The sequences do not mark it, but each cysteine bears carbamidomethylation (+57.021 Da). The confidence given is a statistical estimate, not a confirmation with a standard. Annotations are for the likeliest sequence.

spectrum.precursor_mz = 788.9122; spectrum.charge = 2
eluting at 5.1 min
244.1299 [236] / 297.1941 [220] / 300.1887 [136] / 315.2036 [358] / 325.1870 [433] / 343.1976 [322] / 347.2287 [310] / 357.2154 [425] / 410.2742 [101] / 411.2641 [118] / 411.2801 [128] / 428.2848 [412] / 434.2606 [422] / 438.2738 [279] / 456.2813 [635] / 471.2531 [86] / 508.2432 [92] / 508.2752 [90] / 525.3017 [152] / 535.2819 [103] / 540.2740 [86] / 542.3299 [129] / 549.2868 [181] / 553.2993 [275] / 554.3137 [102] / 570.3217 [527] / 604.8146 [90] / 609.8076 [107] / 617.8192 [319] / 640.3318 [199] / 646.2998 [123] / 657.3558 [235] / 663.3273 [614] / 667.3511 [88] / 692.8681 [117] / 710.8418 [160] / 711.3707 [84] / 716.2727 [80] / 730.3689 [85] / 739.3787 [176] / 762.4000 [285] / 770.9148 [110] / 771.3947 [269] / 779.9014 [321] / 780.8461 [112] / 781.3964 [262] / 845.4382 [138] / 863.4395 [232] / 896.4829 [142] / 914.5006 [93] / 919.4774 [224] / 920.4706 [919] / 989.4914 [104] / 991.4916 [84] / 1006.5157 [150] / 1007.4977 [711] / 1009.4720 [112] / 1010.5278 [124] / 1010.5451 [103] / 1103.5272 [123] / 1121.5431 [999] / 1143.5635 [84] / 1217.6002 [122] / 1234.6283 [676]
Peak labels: y3 (347.2287), y4 (434.2606), y5 (549.2868), y6 (663.3273), y7 (762.4000), y8 (863.4395), y9 (920.4706), y10 (1007.4977), y11 (1121.5431), y12 (1234.6283), y12(2+) (617.8192), y13(2+) (667.3511), y15(2+) (739.3787), b3 (244.1299), b4 (343.1976), b5 (456.2813), b6 (570.3217), b7 (657.3558), b10 (914.5006), b12 (1143.5635), y6-NH3 (646.2998), y8-H2O (845.4382), y10-H2O (989.4914), y11-H2O (1103.5272), y12-NH3 (1217.6002), y15-H2O(2+) (730.3689), b4-H2O (325.1870), b5-H2O (438.2738), b6-NH3 (553.2993), b7-NH3 (640.3318), b10-H2O (896.4829), b11-H2O (1010.5278), a4 (315.2036), a5 (428.2848), a6 (542.3299), precursor-H2O(2+) (779.9014), internal GSVL (357.2154)
Best match: VGSVLNSGTVNN[Deamidated]SSIK
Confidence in the match: confident
Calculated monoisotopic mass: 1575.8104 Da
Share of listed intensity explained: 77%
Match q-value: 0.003
Protein match: Beta-xylanase (Cthe_0912, A3DDW7)
Protein positions: 205-220
Stretches of unproven order: G2-S3, S14-K16

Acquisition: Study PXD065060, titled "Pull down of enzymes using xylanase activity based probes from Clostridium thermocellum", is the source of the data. Origin (species): Acetivibrio thermocellus DSM 2360. Sample conditions: strain: DSM 2360; material: secretome; medium: MTC medium with cellobiose. The enzyme used for digestion was trypsin. Instrument of acquisition: timsTOF HT.